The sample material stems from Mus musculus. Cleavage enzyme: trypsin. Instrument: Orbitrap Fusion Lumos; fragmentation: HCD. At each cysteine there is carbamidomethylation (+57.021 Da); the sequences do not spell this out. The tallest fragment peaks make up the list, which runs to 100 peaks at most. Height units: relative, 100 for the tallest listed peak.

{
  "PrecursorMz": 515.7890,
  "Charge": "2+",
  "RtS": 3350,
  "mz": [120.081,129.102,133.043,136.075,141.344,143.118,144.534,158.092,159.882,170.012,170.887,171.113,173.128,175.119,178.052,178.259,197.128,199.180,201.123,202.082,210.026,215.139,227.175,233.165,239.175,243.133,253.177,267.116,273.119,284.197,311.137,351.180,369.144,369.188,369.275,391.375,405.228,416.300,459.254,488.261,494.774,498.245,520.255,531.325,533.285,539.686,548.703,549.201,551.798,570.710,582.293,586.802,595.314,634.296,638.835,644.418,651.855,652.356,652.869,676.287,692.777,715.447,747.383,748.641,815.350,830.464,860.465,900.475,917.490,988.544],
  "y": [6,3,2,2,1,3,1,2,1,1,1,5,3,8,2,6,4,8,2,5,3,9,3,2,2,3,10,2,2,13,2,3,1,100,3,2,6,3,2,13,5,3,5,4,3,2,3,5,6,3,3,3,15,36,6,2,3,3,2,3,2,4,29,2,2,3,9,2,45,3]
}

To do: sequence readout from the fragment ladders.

The precursor m/z of 515.7890 at charge 2+ translates to a neutral mass of 1029.563 Da.

y series, C-terminal residue first, counted from water plus a proton (19.018):
y1 175.119: +156.101 = R
y3 405.228: +230.109 = possibly E + T, or M + V (order not shown)
y4 520.255: +115.027 = D
y5 634.296: +114.041 = N
y6 747.383: +113.087 = L/I
y7 860.465: +113.082 = L/I
y8 917.490: +57.025 = G
From the last y ion up to MH+: 113.08 = L/I

We read the b series from the N-terminus, starting from a proton (1.007):
b2 171.113: +170.106 = possibly A + V, or G + L/I (order not shown)
b3 284.197: +113.084 = L/I

The steps fix LGLLND<gap 230.109>R, where a mass stands for residues that they leave open. Read L as L or I.

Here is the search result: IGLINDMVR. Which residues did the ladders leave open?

- MV: calculated 230.109, observed 230.109
The peptide's calculated mass is 1029.564 Da.

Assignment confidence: 99%
Labelled peaks:
143.118 → a2
158.092 → y1-NH3
171.113 → b2
175.119 → y1
284.197 → b3
405.228 → y3
459.254 → y8++
520.255 → y4
634.296 → y5
747.383 → y6
860.465 → y7
917.490 → y8